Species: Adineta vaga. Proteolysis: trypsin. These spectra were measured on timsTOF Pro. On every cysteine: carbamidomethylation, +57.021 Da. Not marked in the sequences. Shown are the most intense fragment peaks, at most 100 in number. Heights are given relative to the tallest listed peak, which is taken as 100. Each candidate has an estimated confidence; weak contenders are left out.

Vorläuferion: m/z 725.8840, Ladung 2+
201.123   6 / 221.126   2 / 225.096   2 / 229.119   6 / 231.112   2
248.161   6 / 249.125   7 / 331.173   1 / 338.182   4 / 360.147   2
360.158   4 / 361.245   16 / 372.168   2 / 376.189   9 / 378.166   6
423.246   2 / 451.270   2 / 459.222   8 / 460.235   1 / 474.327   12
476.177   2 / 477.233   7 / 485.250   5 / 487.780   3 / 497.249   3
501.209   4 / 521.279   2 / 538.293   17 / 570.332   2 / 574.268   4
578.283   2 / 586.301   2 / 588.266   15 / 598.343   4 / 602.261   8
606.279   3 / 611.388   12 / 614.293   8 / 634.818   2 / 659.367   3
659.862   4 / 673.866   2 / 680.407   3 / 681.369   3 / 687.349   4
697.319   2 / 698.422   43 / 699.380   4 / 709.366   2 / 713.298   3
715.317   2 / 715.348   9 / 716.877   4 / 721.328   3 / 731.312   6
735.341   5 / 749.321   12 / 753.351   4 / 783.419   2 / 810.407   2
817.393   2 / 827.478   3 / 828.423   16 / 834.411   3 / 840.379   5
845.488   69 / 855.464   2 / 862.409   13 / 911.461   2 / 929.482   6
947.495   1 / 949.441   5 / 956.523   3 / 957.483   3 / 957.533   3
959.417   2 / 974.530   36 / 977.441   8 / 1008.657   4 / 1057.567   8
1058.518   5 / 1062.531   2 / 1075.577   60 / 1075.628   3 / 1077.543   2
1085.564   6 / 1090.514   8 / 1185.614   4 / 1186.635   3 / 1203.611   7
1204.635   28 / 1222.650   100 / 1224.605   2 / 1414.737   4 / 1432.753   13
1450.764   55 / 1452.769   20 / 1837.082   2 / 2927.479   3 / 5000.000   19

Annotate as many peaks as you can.
248.161 (y2+), 361.245 (y3+), 474.327 (y4+), 611.388 (y5+), 698.422 (y6+), 845.488 (y7+), 423.246 (y7++), 974.530 (y8+), 1075.577 (y9+), 538.293 (y9++), 1222.650 (y10+), 229.119 (b2+), 376.189 (b3+), 477.233 (b4+), 606.279 (b5+), 753.351 (b6+), 840.379 (b7+), 977.441 (b8+), 1090.514 (b9+), 1203.611 (b10+), 680.407 (y6-H2O+), 827.478 (y7-H2O+), 956.523 (y8-H2O+), 1057.567 (y9-H2O+), 1204.635 (y10-H2O+), 659.367 (y11-H2O++), 659.862 (y11-NH3++), 459.222 (b4-H2O+), 588.266 (b5-H2O+), 735.341 (b6-H2O+), 959.417 (b8-H2O+), 201.123 (a2+), 578.283 (a5+), 949.441 (a8+), 1062.531 (a9+), 716.877 (p-H2O++), 1450.764 (p+), 231.112 (internal FT-H2O), 249.125 (internal FT), 338.182 (internal SHI), 360.158 (internal FTE-H2O), 372.168 (internal FSH), 378.166 (internal FTE), 451.270 (internal SHIL), 485.250 (internal FSHI), 501.209 (internal EFSH), 957.533 (y8-H2O+ M+1)

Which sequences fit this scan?
#1 DIFTEFSHILTK	almost certain